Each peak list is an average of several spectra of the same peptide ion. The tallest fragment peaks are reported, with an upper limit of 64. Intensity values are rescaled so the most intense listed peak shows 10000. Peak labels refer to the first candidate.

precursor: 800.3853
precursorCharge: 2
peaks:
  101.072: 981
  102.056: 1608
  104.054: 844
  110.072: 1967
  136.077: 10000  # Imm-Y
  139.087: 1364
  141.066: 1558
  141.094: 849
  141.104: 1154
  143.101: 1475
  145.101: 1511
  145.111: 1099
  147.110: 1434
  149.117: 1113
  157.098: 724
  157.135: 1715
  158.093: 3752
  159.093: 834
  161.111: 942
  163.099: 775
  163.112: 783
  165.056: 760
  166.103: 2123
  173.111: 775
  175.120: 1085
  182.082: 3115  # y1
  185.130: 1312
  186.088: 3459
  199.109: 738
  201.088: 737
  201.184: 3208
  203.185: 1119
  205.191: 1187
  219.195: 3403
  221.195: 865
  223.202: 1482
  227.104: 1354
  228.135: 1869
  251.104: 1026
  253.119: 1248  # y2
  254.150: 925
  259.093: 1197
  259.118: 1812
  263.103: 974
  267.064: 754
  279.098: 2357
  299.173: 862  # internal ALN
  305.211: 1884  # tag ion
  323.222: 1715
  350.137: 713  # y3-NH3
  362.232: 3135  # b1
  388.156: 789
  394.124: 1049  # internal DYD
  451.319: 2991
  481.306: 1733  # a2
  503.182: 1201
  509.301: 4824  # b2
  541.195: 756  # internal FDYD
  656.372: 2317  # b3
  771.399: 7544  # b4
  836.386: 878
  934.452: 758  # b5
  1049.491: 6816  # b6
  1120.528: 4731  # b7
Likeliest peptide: (itraq8)-GFFDYDALNAY, probability 99%
Modifications: an iTRAQ 8-plex tag on the N-terminus
Theoretical neutral mass: 1598.7560 Da
Protein match: Polyphosphate kinase (ppk, P0A7B1)
Position in protein: 213-223
Protein's organism: Escherichia coli
Residues the ladder does not order: L8-N9

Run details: Organism: Escherichia coli. Fragmentation technique: HCD.